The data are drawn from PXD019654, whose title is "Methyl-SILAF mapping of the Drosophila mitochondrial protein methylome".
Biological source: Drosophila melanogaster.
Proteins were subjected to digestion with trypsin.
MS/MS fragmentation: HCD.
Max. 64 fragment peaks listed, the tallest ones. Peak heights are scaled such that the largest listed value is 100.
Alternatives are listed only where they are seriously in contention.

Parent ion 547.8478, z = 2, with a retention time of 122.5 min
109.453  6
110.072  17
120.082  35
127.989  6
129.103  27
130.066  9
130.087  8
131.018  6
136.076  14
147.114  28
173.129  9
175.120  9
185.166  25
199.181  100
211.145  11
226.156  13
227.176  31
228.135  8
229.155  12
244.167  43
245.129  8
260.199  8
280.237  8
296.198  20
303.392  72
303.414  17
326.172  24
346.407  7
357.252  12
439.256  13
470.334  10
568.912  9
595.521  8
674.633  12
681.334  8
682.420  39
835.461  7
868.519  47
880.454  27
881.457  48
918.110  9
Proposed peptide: LISVPDILPK [very high, 99%]
Mass error: +5.8 ppm; Matched intensity: 51%; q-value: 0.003; From protein: serine--tRNA ligase (SerRS-m, Q9VF85); Protein positions: 172-181
Marked peaks:
129.103 → y1-H2O
130.087 → y1-NH3
147.114 → y1
199.181 → a2
211.145 → internal LP
226.156 → y2-H2O
227.176 → b2
244.167 → y2
296.198 → b3-H2O
326.172 → internal PDI
357.252 → y3
439.256 → internal PDIL
470.334 → y4
682.420 → y6
868.519 → y8